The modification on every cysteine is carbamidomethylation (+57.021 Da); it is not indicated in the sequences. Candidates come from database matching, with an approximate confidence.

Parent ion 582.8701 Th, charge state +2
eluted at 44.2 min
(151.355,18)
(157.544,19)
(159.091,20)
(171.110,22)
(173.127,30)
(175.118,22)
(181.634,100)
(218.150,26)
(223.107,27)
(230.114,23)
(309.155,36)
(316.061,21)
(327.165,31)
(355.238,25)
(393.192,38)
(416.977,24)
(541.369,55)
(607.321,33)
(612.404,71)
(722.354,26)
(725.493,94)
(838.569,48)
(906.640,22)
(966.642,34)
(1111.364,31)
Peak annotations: 218.150 is y2 | 541.369 is y5 | 612.404 is y6 | 725.493 is y7 | 838.569 is y8 | 966.642 is y9 | 327.165 is b3 | 309.155 is b3-H2O | 171.110 is a2 | 230.114 is internal TQ
Proposed peptide: PTQIIAPLLAK
Estimated probability: 0.99
Modifications: none; Formula: C55H97N13O14; Theoretical neutral mass: 1163.7278 Da; Precursor error: -1.8 ppm; Matched intensity: 49%; Cleavages seen: 6 of 10; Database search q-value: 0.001; Protein: Monoglyceride lipase (YJU3, P28321); Location: 163-173; Taxon: Saccharomyces cerevisiae; Order not shown by the fragments: P1-T2, P7-L9, A10-K11

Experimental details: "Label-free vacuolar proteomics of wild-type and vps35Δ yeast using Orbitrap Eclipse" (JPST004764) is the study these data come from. Sample origin: Saccharomyces cerevisiae. Enzymatic digestion was performed using trypsin. The instrument was Orbitrap Eclipse, and the fragmentation method was HCD.